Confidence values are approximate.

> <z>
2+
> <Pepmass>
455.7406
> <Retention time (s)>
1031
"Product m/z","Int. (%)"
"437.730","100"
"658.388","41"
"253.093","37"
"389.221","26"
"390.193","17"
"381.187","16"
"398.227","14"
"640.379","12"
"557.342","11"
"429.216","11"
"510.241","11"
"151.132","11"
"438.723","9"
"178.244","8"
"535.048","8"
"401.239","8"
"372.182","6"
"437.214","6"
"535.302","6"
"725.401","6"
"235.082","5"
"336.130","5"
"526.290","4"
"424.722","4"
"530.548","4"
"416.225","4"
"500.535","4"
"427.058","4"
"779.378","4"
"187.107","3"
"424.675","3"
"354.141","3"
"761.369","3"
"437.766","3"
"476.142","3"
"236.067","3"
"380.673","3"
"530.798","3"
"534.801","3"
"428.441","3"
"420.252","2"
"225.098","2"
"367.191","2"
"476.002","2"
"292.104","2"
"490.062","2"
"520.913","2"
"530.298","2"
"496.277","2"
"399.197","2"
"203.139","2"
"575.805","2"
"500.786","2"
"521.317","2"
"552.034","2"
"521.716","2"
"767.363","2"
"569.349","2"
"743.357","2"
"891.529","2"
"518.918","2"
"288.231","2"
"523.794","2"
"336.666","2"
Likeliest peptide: DHTRPTAL
Reliability: very high, 99%
Theoretical neutral mass: 909.4668 Da; Explained intensity: 45%; Cleavages seen: 6 of 7; Order not shown by the fragments: P5-T6
Explained peaks:
658.388  y6
253.093  b2
389.221  y7-H2O++
390.193  b7++
381.187  b7-H2O++
398.227  y7++
640.379  y6-H2O
557.342  y5
510.241  b4
401.239  y4
235.082  b2-H2O
336.130  b3-H2O
779.378  b7
354.141  b3
761.369  b7-H2O
225.098  a2
203.139  y2

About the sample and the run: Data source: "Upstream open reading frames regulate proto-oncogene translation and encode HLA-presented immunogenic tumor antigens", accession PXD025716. Biological source: Homo sapiens. The sample: material: CD34-enriched hematopoietic progenitor cells from mobilized blood; clinical group: benign (no hematological malignancy); extract: HLA class I peptides (W6/32 immunoaffinity); method: nano-LC-MS/MS, Orbitrap Fusion Lumos, CID, positive. Proteolytic digestion was not part of the sample preparation. Precursors were fragmented using CID.